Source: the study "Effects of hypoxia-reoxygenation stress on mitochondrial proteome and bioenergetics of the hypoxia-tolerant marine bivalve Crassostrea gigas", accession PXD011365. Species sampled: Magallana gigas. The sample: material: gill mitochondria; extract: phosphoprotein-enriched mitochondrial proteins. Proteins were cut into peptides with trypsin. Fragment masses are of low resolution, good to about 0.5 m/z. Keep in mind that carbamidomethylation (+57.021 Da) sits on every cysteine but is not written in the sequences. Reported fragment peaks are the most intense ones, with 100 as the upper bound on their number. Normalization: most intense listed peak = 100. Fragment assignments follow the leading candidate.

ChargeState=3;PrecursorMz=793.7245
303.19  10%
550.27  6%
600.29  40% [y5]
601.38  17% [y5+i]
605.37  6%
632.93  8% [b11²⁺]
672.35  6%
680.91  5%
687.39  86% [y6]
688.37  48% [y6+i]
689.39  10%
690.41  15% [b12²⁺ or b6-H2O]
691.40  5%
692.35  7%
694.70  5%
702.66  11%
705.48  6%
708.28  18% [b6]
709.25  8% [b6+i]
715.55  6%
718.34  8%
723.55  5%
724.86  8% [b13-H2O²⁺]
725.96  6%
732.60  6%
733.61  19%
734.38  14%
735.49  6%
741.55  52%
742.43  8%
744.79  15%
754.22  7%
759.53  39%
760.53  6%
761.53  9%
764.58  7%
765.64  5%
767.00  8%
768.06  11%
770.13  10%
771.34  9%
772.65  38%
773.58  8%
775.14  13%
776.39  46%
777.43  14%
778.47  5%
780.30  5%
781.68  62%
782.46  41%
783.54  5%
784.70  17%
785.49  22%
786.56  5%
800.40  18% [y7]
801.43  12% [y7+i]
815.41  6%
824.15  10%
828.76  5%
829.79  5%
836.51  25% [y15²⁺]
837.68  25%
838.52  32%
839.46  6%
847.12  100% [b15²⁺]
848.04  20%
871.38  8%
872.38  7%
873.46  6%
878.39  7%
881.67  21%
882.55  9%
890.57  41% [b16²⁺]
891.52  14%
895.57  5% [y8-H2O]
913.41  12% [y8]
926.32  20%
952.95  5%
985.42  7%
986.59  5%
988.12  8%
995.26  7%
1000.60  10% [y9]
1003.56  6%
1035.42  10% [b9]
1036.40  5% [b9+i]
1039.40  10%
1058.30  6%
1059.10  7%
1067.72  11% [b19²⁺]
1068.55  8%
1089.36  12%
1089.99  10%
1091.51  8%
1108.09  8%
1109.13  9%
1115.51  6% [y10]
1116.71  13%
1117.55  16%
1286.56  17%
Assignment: YTEKGEPTETQDSLLSPQEVK (99%)
PTMs: none; Error: +1.2 ppm; Explained intensity: 34%; From protein: TNFR-Cys domain-containing protein (CGI_10027837, K1QTP2); Protein's organism: Magallana gigas; Residues the ladder does not order: Y1-E6, P7-E9, T10-Q11, P17-E19, V20-K21